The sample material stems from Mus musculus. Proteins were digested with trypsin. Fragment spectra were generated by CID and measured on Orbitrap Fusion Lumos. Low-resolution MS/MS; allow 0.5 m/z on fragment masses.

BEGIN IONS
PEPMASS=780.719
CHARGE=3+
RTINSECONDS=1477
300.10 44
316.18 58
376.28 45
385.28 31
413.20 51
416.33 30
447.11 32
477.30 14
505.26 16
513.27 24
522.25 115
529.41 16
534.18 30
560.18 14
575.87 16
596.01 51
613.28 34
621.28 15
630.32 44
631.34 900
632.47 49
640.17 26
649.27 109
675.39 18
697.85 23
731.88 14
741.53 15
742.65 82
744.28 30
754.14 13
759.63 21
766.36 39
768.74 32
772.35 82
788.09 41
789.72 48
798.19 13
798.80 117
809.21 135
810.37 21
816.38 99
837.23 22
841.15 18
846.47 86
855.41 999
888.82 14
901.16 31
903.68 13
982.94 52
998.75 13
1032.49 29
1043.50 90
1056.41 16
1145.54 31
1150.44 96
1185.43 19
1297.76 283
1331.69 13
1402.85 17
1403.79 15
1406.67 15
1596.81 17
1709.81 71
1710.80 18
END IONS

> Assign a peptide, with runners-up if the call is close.
[TMT6plex]-SC[Carbamidomethyl]GSSTPDEFPSDIPGTK[TMT6plex] (99%)

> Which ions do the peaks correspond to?
376.28 [y1] | 631.34 [y4] | 316.18 [y4++] | 744.28 [y5] | 1043.50 [y8] | 522.25 [y8++] | 596.01 [y9++] | 766.36 [y12++] | 809.21 [b6] | 1150.44 [b9] | 1297.76 [b10] | 649.27 [b10++] | 697.85 [b11++] | 798.80 [b13++] | 1709.81 [b14] | 855.41 [b14++] | 982.94 [b17++] | 613.28 [y4-H2O] | 640.17 [b10-H2O++] | 789.72 [b13-H2O++] | 846.47 [b14-H2O++] | 632.47 [y4 isotope] | 810.37 [b6 isotope] | 1710.80 [b14 isotope]